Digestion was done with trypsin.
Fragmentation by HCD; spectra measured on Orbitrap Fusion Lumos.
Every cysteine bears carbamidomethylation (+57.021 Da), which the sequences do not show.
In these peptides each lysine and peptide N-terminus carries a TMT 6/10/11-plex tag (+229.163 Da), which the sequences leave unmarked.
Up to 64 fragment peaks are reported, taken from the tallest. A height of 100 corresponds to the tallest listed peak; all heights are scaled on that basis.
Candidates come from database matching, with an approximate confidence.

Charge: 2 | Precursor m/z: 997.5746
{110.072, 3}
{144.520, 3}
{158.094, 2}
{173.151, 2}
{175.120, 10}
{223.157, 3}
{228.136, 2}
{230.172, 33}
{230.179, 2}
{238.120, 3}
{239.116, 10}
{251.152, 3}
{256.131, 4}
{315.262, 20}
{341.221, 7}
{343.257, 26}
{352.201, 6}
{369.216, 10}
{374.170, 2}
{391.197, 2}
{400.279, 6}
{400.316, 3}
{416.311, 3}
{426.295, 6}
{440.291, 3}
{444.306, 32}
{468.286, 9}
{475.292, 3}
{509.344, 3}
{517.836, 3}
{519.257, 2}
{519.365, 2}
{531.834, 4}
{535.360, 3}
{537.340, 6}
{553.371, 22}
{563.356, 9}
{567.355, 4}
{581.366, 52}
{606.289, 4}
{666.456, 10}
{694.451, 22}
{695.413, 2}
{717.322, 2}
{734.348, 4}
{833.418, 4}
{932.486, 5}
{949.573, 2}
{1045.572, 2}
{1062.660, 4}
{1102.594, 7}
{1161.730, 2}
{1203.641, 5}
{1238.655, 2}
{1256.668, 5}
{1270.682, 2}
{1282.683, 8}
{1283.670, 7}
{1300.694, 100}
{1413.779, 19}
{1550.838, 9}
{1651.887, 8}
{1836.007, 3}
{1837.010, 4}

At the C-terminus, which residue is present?
Arginine (R)

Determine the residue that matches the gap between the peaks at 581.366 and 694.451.
The separation is 113.085, consistent with leucine or isoleucine (L/I) at residue mass 113.084.

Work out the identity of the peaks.
110.072 → imm. H
158.094 → y1-NH3
175.120 → y1
223.157 → int HL-CO
228.136 → int VQ
230.172 → whole tag
238.120 → int PTG-H2O
239.116 → int TH
251.152 → int HL
256.131 → int PTG
315.262 → a1
343.257 → b1
352.201 → int THL
369.216 → int LPTG
374.170 → y3-NH3
391.197 → y3
416.311 → a2
426.295 → b2-H2O
440.291 → int IVVQ
444.306 → b2
468.286 → int PTGIV
519.257 → y4
531.834 → b8 2+
553.371 → a3
563.356 → b3-H2O
567.355 → int PTGIVV
581.366 → b3
606.289 → y5
666.456 → a4
694.451 → b4
717.322 → y6-NH3
734.348 → y6
833.418 → y7
932.486 → y8
949.573 → b7
1045.572 → y9
1062.660 → b8
1102.594 → y10
1161.730 → b9
1203.641 → y11
1282.683 → y12-H2O
1283.670 → y12-NH3
1300.694 → y12
1413.779 → y13
1550.838 → y14
1651.887 → y15

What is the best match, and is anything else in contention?
1. ITHLPTGIVVQSQSER - 99%

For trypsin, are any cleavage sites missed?
There are none.

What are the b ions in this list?
b1, b2, b3, b4, b7, b8 and b9.

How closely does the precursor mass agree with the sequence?
+9.4 ppm, based on a calculated m/z of 997.5652.